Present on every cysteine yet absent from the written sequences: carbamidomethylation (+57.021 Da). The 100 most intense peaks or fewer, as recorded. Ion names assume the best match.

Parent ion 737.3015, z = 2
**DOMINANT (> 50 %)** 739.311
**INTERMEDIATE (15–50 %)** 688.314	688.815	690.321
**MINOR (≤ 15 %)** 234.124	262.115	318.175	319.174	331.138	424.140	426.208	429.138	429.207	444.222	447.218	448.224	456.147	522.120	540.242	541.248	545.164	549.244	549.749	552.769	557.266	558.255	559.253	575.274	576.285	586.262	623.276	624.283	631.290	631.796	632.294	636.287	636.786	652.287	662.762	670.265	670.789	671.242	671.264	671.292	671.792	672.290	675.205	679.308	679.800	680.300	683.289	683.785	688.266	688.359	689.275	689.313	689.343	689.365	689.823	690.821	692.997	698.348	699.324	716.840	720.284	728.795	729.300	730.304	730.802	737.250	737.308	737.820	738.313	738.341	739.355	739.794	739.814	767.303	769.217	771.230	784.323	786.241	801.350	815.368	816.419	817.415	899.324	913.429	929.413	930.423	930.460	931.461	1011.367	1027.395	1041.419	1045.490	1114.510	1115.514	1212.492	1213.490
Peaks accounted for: a2 = 234.124, b2 = 262.115, y3 = 318.175, b3-H3PO4 = 331.138, y4-H2O = 429.207, y4 = 447.218, y4 isotope = 448.224, y5-H2O = 557.266, y5-NH3 = 558.255, y5-NH3 isotope = 559.253, y5 = 575.274, y11-H3PO4^2 = 631.290, y11-H3PO4^2 isotope = 631.796, y11-H3PO4^2 2nd isotope = 632.294, b11-NH3^2 = 662.762, b11^2 = 671.264, b6-H3PO4 = 688.266, prec-H3PO4^2 = 688.314, y6 = 688.359, prec-H3PO4^2 isotope = 688.815, prec-H3PO4^2 2nd isotope = 689.313, prec-NH3^2 = 728.795, b6-NH3 = 769.217, b6 = 786.241, b7-H3PO4 = 801.350, y7 = 816.419, y7 isotope = 817.415, b7 = 899.324, y8-NH3 = 913.429, b8-H3PO4 = 929.413, b8-H3PO4 isotope = 930.423, y8 = 930.460, y8 isotope = 931.461, b8 = 1027.395, y9 = 1045.490, y10-H3PO4 = 1114.510, y10-H3PO4 isotope = 1115.514, y10 = 1212.492, y10 isotope = 1213.490
Call: NFS[Phospho]DNQLQEGKN
Confidence: 99%
Mods: phosphorylation on S3 | Chemical formula: C57H89N18O26P | Calculated monoisotopic mass: 1472.5933 Da | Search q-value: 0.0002 | Taxon: Homo sapiens | Cleavage: one end was not made by the enzyme

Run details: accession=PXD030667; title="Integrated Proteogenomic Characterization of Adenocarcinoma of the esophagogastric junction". The sample under study is from Homo sapiens. Proteins were cut into peptides with trypsin. What were the spectra measured on? autoflex.